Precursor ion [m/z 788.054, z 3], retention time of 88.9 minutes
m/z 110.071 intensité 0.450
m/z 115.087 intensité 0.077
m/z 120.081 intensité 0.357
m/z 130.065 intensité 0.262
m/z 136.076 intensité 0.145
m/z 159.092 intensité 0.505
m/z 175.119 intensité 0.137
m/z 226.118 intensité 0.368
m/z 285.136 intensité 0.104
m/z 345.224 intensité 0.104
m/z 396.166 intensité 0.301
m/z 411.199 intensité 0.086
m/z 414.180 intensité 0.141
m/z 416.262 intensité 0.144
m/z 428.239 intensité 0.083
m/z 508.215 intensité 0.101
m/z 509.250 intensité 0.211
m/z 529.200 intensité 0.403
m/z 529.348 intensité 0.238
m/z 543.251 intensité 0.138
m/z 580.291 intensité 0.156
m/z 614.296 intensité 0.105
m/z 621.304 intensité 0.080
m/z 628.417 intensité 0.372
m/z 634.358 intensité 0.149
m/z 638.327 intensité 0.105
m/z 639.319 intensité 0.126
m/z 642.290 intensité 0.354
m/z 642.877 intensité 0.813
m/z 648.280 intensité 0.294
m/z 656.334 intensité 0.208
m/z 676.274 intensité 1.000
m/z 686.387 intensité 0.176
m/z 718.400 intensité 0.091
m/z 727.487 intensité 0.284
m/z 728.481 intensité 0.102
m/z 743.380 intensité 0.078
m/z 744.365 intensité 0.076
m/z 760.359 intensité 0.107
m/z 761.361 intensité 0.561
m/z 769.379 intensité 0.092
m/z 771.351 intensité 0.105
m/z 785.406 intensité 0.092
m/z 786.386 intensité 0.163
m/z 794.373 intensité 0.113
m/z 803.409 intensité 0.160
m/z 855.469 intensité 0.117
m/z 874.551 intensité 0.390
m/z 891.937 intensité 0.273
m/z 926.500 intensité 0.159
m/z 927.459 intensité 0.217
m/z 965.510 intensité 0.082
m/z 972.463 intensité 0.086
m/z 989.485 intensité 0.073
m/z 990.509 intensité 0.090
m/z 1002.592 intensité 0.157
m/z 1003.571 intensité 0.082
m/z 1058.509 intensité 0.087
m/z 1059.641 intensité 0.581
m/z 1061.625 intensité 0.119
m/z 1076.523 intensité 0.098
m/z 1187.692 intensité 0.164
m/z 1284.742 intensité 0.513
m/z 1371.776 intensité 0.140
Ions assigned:
y1 175.12
y5 718.40
y6 855.47
y6++ 428.24
y7 926.50
y15++ 891.94
y16++ 927.46
y17+++ 656.33
b3 396.17
b4 509.25
b5 580.29
imm(H) 110.07
imm(F) 120.08
imm(W) 159.09
Candidate: (-17.03)-QFHLAPVMDDAEVAHWFLPR, 90%
Modified residues: cyclisation to pyroglutamate on the N-terminus
Protein match: Glycylpeptide N-tetradecanoyltransferase 2 (Nmt2, O70311)
Residues: 392-411
Protein's organism: Mus musculus
Measured neutral mass: 2361.140 Da

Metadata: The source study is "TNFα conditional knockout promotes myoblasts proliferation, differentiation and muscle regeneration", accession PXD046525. Material from Mus musculus was analysed. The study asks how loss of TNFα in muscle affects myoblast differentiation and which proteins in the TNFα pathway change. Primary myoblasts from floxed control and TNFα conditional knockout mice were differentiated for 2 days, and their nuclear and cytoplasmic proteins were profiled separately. Experimental condition: material: primary myoblasts; genotype: floxed control (Tnf flox); time: 2 days differentiation; extract: nuclear protein fraction. Proteins were cut into peptides with trypsin. Instrument: Orbitrap Exploris 480; fragmentation: HCD.